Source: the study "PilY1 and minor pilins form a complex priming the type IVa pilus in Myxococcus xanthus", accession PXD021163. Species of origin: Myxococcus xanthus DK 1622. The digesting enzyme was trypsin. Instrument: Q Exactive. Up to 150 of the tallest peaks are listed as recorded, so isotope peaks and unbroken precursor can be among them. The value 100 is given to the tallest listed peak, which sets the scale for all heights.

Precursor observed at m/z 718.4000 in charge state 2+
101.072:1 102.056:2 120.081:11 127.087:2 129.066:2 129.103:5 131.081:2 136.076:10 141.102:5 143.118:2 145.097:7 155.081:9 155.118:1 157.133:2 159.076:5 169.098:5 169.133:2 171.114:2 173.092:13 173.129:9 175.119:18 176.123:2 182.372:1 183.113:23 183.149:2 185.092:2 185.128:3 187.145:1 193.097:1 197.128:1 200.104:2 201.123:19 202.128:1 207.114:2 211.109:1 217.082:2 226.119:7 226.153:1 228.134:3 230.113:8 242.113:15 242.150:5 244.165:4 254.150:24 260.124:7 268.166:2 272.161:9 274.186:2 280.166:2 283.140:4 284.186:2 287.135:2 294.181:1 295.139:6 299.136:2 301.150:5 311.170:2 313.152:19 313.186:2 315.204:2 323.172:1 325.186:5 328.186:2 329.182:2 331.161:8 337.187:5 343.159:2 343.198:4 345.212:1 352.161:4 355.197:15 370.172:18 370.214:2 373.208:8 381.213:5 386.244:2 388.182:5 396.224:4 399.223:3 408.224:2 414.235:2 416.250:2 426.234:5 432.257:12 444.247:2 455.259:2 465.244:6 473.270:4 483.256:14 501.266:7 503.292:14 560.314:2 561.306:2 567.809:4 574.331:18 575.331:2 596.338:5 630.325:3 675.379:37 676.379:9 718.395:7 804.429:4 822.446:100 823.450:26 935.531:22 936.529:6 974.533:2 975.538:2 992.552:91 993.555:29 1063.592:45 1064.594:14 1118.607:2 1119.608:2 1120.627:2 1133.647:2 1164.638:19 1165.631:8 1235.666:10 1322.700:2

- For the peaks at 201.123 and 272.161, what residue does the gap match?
  Subtraction gives 71.038, which matches the residue mass of alanine (A) (71.037).

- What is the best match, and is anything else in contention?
  LSATAGIFTAAGTVR
ID confidence: almost certain, 99%

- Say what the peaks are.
  y1 +R	175.119
y2 +V	274.186
y4 +GT	432.257
y5 +A	503.292
y6 +A	574.331
y7 +T	675.379
y8 +F	822.446
y9 +I	935.531
y10 +G	992.552
y11 +A	1063.592
y12 +T	1164.638
y13 +A	1235.666
y14 +S	1322.700
b2 +LS	201.123
b3 +A	272.161
b4 +T	373.208
b5 +A	444.247
b6 +G	501.266
y8-H2O	804.429
y10-H2O	974.533
b2-H2O	183.113
b3-H2O	254.150
b4-H2O	355.197
b5-H2O	426.234
b6-H2O	483.256
b7-H2O	596.338
a2	173.129
a3	244.165
a4	345.212
a5	416.250
a6	473.270
prec²⁺	718.395
AG-CO internal	101.072
AG internal	129.066
SA-CO internal	131.081
GI-CO internal	143.118
AT-CO internal	145.097
AT-H2O internal	155.081
SA internal	159.076
GI internal	171.114
AT internal	173.092
AAG internal	200.104
TAG internal	230.113
SAT-H2O internal	242.113
AGI internal	242.150
SAT internal	260.124
ATAG internal	301.150
AGTV internal	329.182
SATA internal	331.161
TAGI internal	343.198
imm F	120.081
y1+i	176.123
b2+i	202.128
y6+i	575.331
y7+i	676.379
y8+i	823.450
y9+i	936.529
y10-H2O+i	975.538
y10+i	993.555
y11+i	1064.594

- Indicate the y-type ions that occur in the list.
  y1, y2, y4, y5, y6, y7, y8, y9, y10, y11, y12, y13 and y14.

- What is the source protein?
  Organic solvent tolerance protein (MXAN_2708, Q1D8U8), residues 699 to 713.

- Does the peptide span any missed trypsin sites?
  Zero missed sites.

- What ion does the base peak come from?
  m/z: 822.446 | Ion: y8 | Description: the last 8 residues (FTAAGTVR), charge 1+